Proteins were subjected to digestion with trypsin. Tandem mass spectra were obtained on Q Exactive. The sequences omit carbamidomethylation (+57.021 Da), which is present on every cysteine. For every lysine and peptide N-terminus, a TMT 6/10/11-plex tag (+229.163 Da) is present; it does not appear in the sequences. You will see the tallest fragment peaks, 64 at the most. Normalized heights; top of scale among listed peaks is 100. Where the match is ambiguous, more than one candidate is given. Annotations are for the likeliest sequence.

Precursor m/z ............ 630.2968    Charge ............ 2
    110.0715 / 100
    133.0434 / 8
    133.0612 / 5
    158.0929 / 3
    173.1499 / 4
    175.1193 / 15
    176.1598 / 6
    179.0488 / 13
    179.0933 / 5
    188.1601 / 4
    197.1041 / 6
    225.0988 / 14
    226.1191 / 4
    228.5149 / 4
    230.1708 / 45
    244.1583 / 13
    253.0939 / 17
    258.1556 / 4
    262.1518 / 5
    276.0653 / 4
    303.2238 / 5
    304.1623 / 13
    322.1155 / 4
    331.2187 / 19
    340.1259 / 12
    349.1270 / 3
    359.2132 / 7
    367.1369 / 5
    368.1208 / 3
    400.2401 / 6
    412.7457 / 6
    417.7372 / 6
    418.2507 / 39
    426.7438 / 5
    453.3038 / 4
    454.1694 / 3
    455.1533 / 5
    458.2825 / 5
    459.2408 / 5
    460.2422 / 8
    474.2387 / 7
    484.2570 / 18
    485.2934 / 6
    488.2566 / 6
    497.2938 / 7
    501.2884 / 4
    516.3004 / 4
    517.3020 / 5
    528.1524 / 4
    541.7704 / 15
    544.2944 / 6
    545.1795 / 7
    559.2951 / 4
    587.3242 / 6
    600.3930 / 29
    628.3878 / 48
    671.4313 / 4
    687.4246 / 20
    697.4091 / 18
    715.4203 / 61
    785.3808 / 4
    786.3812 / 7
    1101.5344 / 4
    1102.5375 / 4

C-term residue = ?
C = cysteine.

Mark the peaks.
y1 +C = 179.0488, y4 +HDN = 545.1795, b1 +T = 331.2187, b2 +S = 418.2507, b4 +PI = 628.3878, b5 +S = 715.4203, b6++ +H = 426.7438, b7++ +D = 484.2570, y2-NH3 = 276.0653, y4-NH3 = 528.1524, b2-H2O = 400.2401, b3-H2O = 497.2938, b5-H2O = 697.4091, b6-H2O++ = 417.7372, a1 = 303.2238, a4 = 600.3930, a5 = 687.4246, SH-CO internal = 197.1041, SH internal = 225.0988, HD internal = 253.0939, SHD-H2O internal = 322.1155, SHD internal = 340.1259, HDN internal = 367.1369, SHDN internal = 454.1694, imm(H) = 110.0715, imm(C(cam)) = 133.0434, tag ion = 230.1708

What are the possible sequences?
1. TSPISHDNC | 99%

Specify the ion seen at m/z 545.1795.
What appears at m/z 545.1795 is y4, namely the last 4 residues (HDNC), charge 1+.

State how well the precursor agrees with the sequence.
Theoretical m/z = 630.2980, thus error = -1.9 ppm.